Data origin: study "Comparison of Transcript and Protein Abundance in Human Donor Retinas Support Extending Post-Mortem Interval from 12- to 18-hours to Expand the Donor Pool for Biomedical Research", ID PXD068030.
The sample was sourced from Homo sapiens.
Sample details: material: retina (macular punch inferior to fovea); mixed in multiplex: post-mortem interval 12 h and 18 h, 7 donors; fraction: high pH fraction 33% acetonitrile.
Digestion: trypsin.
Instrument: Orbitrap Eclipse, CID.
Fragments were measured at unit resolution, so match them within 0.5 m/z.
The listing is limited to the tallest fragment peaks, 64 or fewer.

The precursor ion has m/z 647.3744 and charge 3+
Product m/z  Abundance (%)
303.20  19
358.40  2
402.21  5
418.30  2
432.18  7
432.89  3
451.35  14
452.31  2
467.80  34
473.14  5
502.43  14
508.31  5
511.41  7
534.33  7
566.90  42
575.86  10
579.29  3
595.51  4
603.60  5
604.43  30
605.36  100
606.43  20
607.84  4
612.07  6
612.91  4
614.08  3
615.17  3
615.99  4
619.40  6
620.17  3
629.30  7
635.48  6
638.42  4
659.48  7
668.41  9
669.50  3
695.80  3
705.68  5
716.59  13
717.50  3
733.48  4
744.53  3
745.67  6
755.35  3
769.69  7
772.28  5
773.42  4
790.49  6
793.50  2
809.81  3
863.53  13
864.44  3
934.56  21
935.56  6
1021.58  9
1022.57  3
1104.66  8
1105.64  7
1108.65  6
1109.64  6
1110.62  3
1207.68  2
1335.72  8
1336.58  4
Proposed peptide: (+304.21)-LANLFASEGQPGK(+304.21)
Confidence: 99%
Mass error: -0.5 ppm | Backbone bonds with an ion: 9 of 12 | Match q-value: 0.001 | Protein: Ester hydrolase C11orf54 (C11orf54, Q9H0W9) | Protein positions: 157-169 | Organism: Homo sapiens | Precursor neutral mass: 1939.101 Da | Residues the ladder does not order: A2-F5
Explained peaks: 605.36 -> y_3, 566.90 -> b_8-H2O++, 467.80 -> b_6++, 934.56 -> b_6, 606.43 -> y_3 isotope, 303.20 -> y_3++, 451.35 -> y_1, 502.43 -> b_7-H2O++, 716.59 -> b_4 or b_11++, 863.53 -> b_5, 575.86 -> b_8++, 1021.58 -> b_7, 668.41 -> b_10++, 1335.72 -> b_10, 511.41 -> b_7++, 935.56 -> b_6 isotope, 790.49 -> y_5, 508.31 -> y_2, 1336.58 -> b_10 isotope, 733.48 -> y_4, 864.44 -> b_5 isotope, 1022.57 -> b_7 isotope, 418.30 -> b_1, 1207.68 -> b_9, 452.31 -> y_1 isotope